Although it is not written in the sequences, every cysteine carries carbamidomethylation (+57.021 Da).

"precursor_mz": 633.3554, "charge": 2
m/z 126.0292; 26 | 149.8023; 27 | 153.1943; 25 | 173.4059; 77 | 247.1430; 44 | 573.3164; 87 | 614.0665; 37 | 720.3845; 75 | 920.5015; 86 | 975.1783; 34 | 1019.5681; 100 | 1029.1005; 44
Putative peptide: VFVSLFPGFPR (confidence 90%)
Elemental formula: C64H92N14O13
Precursor mass error: -0.5 ppm
Share of listed intensity explained: 59%
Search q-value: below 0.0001
Protein: (S)-3-amino-2-methylpropionate transaminase (davT1, A0A0D8FYL7)
Taxon: Ferrimicrobium acidiphilum
Termini: one end was not made by the enzyme
Residues whose order the peaks leave open: V1-F2, S4-L5, P7-R11
Labelled peaks:
- 1019.5681: y9
- 573.3164: y5
- 920.5015: y8
- 720.3845: y6
- 247.1430: b2

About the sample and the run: Sample: Ferrimicrobium acidiphilum DSM 19497. Sample details: strain: DSM 19497; material: cells. Digested with trypsin. Mass spectrometer: Orbitrap Fusion. Fragmentation method: HCD.